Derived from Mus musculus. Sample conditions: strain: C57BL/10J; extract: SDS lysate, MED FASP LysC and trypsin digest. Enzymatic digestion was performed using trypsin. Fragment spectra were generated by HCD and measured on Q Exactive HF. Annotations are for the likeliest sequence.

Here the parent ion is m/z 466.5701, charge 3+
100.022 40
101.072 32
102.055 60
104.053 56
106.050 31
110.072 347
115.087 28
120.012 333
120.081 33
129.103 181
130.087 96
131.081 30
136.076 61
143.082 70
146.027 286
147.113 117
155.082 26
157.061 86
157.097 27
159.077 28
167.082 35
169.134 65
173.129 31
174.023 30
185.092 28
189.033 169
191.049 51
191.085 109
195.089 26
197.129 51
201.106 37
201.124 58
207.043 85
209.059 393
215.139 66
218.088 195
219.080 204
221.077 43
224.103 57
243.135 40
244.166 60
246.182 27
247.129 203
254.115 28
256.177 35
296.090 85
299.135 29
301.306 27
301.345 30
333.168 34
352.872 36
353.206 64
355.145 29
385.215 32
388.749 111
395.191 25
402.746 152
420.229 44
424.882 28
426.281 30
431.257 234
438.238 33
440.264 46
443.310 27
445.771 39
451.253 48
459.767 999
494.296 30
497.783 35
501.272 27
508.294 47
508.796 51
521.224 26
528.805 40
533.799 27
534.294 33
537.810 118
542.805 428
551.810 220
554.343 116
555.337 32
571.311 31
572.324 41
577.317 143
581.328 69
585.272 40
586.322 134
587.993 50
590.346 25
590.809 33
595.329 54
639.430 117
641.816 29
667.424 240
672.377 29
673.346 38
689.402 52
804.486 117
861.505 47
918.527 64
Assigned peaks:
106.050,y1+ +S
209.059,y2+ +C
296.090,y3+ +S
256.177,b2+ +RV
426.281,b4+ +LG
554.343,b5+ +Q
667.424,b6+ +L
804.486,b7+ +H
402.746,b7++
861.505,b8+ +G
431.257,b8++
918.527,b9+ +G
459.767,b9++
508.294,b10++ +P
551.810,b11++ +S
595.329,b12++ +S
191.049,y2-H2O+
120.081,b2-NH3++
451.253,b9-NH3++
542.805,b11-H2O++
586.322,b12-H2O++
639.430,a6+
155.082,internal GP
157.097,internal PS-CO
167.082,internal PS-H2O
185.092,internal PS
195.089,internal HG
299.135,internal GGPS
101.072,immonium Q
110.072,immonium H
508.796,b10++ isotope
Ranking:
* RVLGQLHGGPSSCS 0.99
Calculated mass: 1396.6881 Da; Matched intensity: 48%; Backbone bonds with an ion: 11 of 13; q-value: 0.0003; Neutral mass: 1396.688 Da